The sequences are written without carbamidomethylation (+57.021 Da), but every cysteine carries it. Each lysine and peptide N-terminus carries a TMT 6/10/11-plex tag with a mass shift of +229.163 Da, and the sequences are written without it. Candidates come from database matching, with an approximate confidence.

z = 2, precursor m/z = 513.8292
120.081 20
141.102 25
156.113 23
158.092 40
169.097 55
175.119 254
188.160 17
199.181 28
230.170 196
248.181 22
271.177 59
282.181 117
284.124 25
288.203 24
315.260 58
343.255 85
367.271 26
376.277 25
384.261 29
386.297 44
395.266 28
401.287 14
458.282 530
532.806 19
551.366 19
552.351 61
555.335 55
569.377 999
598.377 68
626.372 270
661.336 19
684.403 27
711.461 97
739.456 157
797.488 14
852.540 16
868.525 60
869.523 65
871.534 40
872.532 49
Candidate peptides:
* LDPALIR, likely, 80%
Peak annotations:
* 141.102 = PA-CO internal
* 158.092 = y1-NH3
* 169.097 = PA internal
* 175.119 = y1
* 230.170 = intact tag
* 271.177 = y2-NH3
* 282.181 = PAL internal
* 284.124 = DPA internal
* 288.203 = y2
* 315.260 = a1
* 343.255 = b1
* 384.261 = y3-NH3
* 395.266 = PALI internal
* 401.287 = y3
* 458.282 = b2
* 552.351 = y5-NH3
* 555.335 = b3
* 569.377 = y5
* 598.377 = a4
* 626.372 = b4
* 684.403 = y6
* 711.461 = a5
* 739.456 = b5
* 852.540 = b6

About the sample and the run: The sample derives from Rattus norvegicus. Sample conditions: material: whole brain. The peptides result from digestion with trypsin. Setup: Orbitrap Fusion, HCD.